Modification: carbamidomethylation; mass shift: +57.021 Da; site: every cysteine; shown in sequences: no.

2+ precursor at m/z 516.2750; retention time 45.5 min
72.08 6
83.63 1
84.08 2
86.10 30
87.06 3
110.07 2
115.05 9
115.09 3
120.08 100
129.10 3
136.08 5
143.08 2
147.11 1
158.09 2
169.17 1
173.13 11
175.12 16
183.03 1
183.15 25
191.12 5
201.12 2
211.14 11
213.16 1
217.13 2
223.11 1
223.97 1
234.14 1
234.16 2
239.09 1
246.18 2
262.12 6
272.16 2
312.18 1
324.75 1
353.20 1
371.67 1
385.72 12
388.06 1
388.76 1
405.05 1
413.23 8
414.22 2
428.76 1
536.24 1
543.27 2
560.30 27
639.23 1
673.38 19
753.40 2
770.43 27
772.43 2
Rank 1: (carb)-AFPLFTHR
Probability: 99%
PTMs: carbamylation on the N-terminus
Calculated monoisotopic mass: 1030.5348 Da
Precursor error: +0.6 ppm
Explained intensity: 80%
Source protein: Probable aminopeptidase NPEPL1 (NPEPL1, Q8NDH3)
Residues: 130-137
Order not fixed by the main ion series: none
Annotation: 120.08 [imm. F], 86.10 [imm. L/I], 560.30 [y4], 770.43 [y6], 183.15 [int(PL-CO)], 673.38 [y5], 175.12 [y1], 385.72 [y6^2], 211.14 [int(PL)], 115.05 [b1], 413.23 [y3], 262.12 [b2], 87.06 [a1], 110.07 [imm. H], 158.09 [y1-NH3], 543.27 [y4-NH3], 753.40 [y6-NH3], 312.18 [y2]

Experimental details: The sample originates from Homo sapiens. Sample details: material: lung tissue; clinical group: lung squamous cell carcinoma tumor; method: label-free LC-MS/MS, Q Exactive, basic reversed-phase fractionation; fraction: bRPLC fraction 10. Digestion was done with trypsin. These are HCD spectra.